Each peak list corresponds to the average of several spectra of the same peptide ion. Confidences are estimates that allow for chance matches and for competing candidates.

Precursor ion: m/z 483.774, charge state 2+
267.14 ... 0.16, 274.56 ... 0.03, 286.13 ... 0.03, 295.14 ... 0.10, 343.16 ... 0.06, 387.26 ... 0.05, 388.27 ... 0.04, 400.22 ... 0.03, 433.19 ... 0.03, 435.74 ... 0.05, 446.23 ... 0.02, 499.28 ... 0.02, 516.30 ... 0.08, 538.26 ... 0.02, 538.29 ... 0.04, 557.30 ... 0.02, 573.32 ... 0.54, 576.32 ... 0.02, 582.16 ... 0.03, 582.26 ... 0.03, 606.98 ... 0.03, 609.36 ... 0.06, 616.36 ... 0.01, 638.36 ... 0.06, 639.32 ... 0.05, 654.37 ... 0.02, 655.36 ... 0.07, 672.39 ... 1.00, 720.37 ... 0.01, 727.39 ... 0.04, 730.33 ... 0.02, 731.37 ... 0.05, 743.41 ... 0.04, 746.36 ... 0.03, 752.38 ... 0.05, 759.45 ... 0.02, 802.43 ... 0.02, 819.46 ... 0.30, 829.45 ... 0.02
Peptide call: FFVGEIVR (confidence 99%)
PTMs: none | Elemental formula: C47H71N11O11 | Theoretical neutral mass: 965.5335 Da | Matched intensity: 72% | Protein: GTPase ERA1, chloroplastic (ERA1, K7UTH7) | Location: 304-311 | Organism: Zea mays
Assignments:
mz,ion
672.39,y6
573.32,y5
819.46,y7
267.14,a2
295.14,b2
516.30,y4
655.36,y6-NH3
387.26,y3
286.13,int VGE
499.28,y4-NH3
802.43,y7-NH3
654.37,y6-H2O

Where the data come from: The analysed material came from Zea mays. The fragmentation method was CID.